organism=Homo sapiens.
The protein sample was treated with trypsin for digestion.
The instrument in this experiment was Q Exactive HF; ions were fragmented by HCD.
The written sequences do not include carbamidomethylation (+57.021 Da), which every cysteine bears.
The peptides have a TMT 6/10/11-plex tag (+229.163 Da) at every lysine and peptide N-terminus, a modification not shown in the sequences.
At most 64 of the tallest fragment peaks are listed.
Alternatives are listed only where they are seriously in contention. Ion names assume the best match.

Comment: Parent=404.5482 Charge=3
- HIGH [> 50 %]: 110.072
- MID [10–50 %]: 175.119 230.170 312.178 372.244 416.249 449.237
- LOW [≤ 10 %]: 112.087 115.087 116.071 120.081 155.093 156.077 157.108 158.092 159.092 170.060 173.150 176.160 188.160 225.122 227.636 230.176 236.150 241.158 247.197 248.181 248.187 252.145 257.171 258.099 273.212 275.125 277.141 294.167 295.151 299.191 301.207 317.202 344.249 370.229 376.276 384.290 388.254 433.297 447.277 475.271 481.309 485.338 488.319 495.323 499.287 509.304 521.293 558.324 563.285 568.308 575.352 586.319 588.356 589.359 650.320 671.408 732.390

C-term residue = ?
R, that is, arginine.

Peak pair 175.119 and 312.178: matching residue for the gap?
The gap equals 137.059 and corresponds to histidine (H), which has a residue mass of 137.059.

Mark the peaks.
imm H 110.07
imm R-NH3 112.09
y1-H2O 157.11
y1-NH3 158.09
imm W 159.09
y1 175.12
y3^2 225.12
intact tag 230.17
int(HH) 275.13
y2-H2O 294.17
y2-NH3 295.15
y2 312.18
a1 388.25
b1 416.25
y3 449.24
b2-CH4SO 499.29
b2 563.29
b3-CH4SO 586.32
b3 650.32
y6-CH4SO 732.39

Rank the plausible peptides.
WM[+15.9949]SLHHR
Conf.: very high, 99%
Alternative assignments: none close